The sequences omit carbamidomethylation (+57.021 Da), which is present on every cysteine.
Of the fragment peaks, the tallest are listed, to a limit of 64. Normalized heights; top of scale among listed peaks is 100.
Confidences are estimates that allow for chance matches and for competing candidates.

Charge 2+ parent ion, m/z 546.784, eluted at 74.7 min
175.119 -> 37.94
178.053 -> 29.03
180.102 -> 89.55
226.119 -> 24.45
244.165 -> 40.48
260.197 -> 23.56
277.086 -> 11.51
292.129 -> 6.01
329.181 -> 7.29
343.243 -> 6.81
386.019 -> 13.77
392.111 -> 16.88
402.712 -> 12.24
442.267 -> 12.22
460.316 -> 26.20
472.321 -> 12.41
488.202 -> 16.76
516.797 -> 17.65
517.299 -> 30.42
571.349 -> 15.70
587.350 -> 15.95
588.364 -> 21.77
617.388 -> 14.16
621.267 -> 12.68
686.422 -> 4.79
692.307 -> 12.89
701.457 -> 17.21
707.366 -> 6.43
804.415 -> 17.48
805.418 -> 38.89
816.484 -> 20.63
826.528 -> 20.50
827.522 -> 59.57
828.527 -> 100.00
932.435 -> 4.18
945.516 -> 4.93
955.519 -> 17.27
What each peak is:
260.20,y2+
460.32,y4+
588.36,y5+
701.46,y6+
816.48,y7+
945.52,y8+
277.09,b2+
392.11,b3+
571.35,y5-NH3+
Best hit: M(ox)EDLQSLLK, secure, 99%
Modified residues: oxidation on M1
Monoisotopic mass: 1091.5533 Da
Share of listed intensity explained: 19%
Backbone bonds with an ion: 6 of 8
Observed mass: 1091.553 Da

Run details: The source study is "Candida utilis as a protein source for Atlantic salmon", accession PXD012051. The sample analysed here came from Salmo salar. Sample details: material: blood plasma. The digesting enzyme was trypsin. Measured on Q Exactive.